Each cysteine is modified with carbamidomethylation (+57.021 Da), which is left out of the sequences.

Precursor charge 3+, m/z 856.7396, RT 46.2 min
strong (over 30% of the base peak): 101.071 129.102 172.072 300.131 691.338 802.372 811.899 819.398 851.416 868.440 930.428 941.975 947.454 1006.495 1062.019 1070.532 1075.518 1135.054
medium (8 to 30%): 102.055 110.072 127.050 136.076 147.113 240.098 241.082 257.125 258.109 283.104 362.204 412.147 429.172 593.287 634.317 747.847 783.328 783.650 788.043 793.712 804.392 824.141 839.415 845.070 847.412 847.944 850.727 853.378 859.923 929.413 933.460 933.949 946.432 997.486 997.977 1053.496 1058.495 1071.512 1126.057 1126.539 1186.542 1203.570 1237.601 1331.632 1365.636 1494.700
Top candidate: GNQEQEFLKYQQQQQGGSQSQK
Confidence: secure
Modified residues: none | Chemical formula: C107H166N34O40 | Precursor mass error: -1.2 ppm | Share of listed intensity explained: 78% | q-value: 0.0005 | Precursor neutral mass: 2567.197 Da | Order not fixed by the main ion series: G1-N2, G17-Q19, S20-Q21
What each peak is:
imm Q 101.071
imm E 102.055
y1-H2O 129.102
imm Y 136.076
y1 147.113
b2 172.072
int. QE-H2O 240.098
int. QQ 257.125
int. QE 258.109
b3-NH3 283.104
b3 300.131
y3 362.204
b4-NH3 412.147
b4 429.172
y11-H2O²⁺ 593.287
y6 634.317
y7 691.338
y13²⁺ 747.847
y8-NH3 802.372
y14²⁺ 811.899
y8 819.398
y15-NH3²⁺ 859.923
y15²⁺ 868.440
y9-NH3 930.428
y16-NH3²⁺ 933.460
y16²⁺ 941.975
b8 946.432
y9 947.454
y17-H2O²⁺ 997.486
y17-NH3²⁺ 997.977
y17²⁺ 1006.495
y10-NH3 1058.495
y18-NH3²⁺ 1062.019
y18²⁺ 1070.532
y10 1075.518
y19-NH3²⁺ 1126.539
y19²⁺ 1135.054
y11-NH3 1186.542
y11 1203.570
y12 1331.632
b11 1365.636
y13 1494.700

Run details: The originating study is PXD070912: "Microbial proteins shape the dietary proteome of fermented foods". Sample conditions: material: tempeh; extract: SDS lysate, S-Trap tryptic peptides. Digest: trypsin. Peptides were fragmented with HCD and the spectra were recorded on Orbitrap Exploris 480.